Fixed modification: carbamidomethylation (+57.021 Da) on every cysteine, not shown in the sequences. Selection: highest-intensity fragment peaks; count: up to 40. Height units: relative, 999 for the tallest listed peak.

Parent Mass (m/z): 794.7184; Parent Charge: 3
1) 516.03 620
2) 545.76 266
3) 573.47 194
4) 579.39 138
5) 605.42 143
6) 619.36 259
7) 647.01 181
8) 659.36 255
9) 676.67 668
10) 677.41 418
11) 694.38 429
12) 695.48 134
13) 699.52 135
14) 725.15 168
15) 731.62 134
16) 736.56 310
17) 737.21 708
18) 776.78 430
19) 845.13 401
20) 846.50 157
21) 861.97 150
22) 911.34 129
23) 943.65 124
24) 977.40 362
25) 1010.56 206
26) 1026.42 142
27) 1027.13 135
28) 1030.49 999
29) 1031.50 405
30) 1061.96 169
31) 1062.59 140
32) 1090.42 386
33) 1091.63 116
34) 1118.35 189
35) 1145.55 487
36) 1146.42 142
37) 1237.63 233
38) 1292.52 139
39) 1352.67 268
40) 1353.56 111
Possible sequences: {"SHPWWPGEIFDPSDASELALK": "almost certain"}
Modified residues: none; Elemental formula: C111H156N26O33; Calculated monoisotopic mass: 2381.1328 Da; Precursor error: +0.2 ppm; Share of listed intensity explained: 67%; Backbone bonds with an ion: 10 of 20; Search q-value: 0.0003
Ion assignments: 731.62 y7, 846.50 y8, 1030.49 y10, 516.03 y10++, 1145.55 y11, 1292.52 y12, 647.01 y12++, 845.13 y16++, 694.38 b5, 977.40 b8, 1090.42 b9, 545.76 b9++, 1237.63 b10, 619.36 b10++, 1352.67 b11, 676.67 b11++, 861.97 b15++, 1026.42 b18++, 1061.96 b19++, 573.47 y5 or y11++, 695.48 b5 isotope, 1031.50 y10 isotope, 1146.42 y11 isotope, 1353.56 b11 isotope

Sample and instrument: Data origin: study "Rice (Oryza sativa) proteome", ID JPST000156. Sample species: Oryza sativa. Tryptic digests of cultured rice cell proteins, optionally fractionated by SCX or IEF; nanoLC-MS/MS on an LTQ Orbitrap hybrid ion trap-orbitrap. Enzymatic digestion was performed using trypsin. Spectrometer: LTQ Orbitrap. Fragment tolerance: 0.5 m/z.